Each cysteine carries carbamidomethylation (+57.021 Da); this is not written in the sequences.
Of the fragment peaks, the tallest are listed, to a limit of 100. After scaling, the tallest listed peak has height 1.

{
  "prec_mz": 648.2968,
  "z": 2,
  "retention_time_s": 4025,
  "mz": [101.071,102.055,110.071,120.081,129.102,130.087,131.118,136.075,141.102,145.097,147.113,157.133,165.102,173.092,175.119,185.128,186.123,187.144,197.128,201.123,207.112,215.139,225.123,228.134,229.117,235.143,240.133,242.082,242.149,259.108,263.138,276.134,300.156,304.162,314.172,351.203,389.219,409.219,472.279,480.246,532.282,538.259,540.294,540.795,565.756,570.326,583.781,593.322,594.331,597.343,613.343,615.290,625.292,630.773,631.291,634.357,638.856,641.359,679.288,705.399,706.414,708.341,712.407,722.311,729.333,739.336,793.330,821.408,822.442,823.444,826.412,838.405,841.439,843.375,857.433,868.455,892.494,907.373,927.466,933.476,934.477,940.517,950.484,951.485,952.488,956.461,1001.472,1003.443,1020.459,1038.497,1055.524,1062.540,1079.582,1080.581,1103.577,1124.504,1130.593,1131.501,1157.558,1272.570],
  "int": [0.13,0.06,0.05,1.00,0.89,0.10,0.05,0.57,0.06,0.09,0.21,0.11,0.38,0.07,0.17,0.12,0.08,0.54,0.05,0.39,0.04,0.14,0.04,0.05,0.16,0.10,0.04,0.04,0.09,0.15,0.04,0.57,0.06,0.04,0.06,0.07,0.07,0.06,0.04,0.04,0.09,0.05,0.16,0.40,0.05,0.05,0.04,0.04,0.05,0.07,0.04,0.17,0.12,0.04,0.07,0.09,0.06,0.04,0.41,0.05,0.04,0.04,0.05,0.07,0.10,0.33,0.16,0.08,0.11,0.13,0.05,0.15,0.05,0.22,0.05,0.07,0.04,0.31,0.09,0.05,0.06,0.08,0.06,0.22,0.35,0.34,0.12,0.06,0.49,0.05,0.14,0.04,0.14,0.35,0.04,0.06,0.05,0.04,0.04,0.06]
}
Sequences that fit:
1) FQLNNPMM[+15.9949]ER 0.60
2) FQLNNPM[+15.9949]MER 0.40
Assigned peaks for the first candidate: imm. Q = 101.071, imm. E = 102.055, imm. F = 120.081, y1 = 175.119, b2-NH3 = 259.108, b2 = 276.134, y2 = 304.162, b3 = 389.219, y9-H2O++ = 565.756, y5-CH4SO = 615.290, y5 = 679.288, y6-CH4SO = 729.333, y6 = 793.330, y7-CH4SO = 843.375, y7 = 907.373, y8-CH4SO = 956.461, y8 = 1020.459, y9-NH3 = 1131.501
Another precursor seems to contribute: TLKEDILEGFK, 2+, precursor 646.86. Ions: y1 = 147.113, b2 = 215.139, y3 = 351.203, b4 = 472.279, y4 = 480.246, y6 = 706.414, y8 = 950.484

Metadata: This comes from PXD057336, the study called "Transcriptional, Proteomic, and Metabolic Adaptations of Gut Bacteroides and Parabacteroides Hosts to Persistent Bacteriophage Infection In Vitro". The digest was prepared with trypsin. Mass spectrometer Orbitrap Exploris 480, fragmentation HCD.